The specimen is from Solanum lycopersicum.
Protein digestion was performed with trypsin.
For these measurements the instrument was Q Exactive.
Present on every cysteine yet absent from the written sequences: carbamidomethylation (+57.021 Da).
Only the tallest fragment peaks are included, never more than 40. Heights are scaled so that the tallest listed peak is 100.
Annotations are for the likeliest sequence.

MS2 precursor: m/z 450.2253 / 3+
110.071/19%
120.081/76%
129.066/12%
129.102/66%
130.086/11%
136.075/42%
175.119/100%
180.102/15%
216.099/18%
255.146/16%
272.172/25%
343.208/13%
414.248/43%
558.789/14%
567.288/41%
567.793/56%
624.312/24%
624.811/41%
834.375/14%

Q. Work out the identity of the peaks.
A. y1 = 175.119, y2 = 272.172, y3 = 343.208, y4 = 414.248, y10++ = 567.288, y11++ = 624.312, b2 = 216.099, y2-NH3 = 255.146, imm F = 120.081, y10++ 13C = 567.793

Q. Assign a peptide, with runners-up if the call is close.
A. TNFREGTEAAPR
Confidence: 0.99
Not ruled out: none found

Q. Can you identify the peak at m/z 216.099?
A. The ion b2 gives the peak at m/z 216.099; it corresponds to the first 2 residues (TN), charge 1+.

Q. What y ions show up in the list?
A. y1, y2, y3, y4, y10 and y11.

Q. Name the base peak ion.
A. The peak at m/z 175.119 comes from y1, that is, the last residue (R), charge 1+.

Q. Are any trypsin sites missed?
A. It contains 1, located after R4.